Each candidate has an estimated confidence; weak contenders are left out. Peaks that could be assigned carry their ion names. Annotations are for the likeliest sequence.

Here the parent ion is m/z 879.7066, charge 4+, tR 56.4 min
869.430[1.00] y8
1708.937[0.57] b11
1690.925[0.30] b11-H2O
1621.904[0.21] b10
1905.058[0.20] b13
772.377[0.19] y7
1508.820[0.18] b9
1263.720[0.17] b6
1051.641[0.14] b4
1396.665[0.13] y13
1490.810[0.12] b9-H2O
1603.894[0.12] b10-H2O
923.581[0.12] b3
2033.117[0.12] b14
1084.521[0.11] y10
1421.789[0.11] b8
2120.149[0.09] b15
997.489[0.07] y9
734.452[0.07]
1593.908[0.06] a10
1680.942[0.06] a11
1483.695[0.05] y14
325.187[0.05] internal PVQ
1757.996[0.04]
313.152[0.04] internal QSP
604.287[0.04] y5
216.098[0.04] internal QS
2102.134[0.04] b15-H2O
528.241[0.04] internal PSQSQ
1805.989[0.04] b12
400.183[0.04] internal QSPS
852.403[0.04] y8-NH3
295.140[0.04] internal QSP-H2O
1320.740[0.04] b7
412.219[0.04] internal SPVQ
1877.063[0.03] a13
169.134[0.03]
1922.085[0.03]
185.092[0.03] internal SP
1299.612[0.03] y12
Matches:
* [+304.2071]-AK[+304.2071]DQPDGTSLSPVQSPSQSQPPAAC[+57.0215]TPR (prob. 0.99)
Modifications: a TMTpro tag on the N-terminus, a TMTpro tag on K2 and carbamidomethylation on C25 | Calculated mass: 3514.7971 Da | Error: +0.0 ppm | Matched intensity: 96% | Protein's organism: Rattus norvegicus | Measured neutral mass: 3514.797 Da | Order not fixed by the main ion series: A1-D3, P5-D6, S17-Q18, P22-A23, A24-R28

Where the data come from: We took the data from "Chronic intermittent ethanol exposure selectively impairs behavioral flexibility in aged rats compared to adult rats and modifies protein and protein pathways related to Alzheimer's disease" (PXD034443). The biological source of the sample is Rattus norvegicus. Recorded for this sample: material: hippocampus; time: young adult (8 weeks old at start); tmt mix: ethanol gavage and water gavage rats; fraction: 1. Digest: trypsin. MS/MS acquired on Q Exactive HF.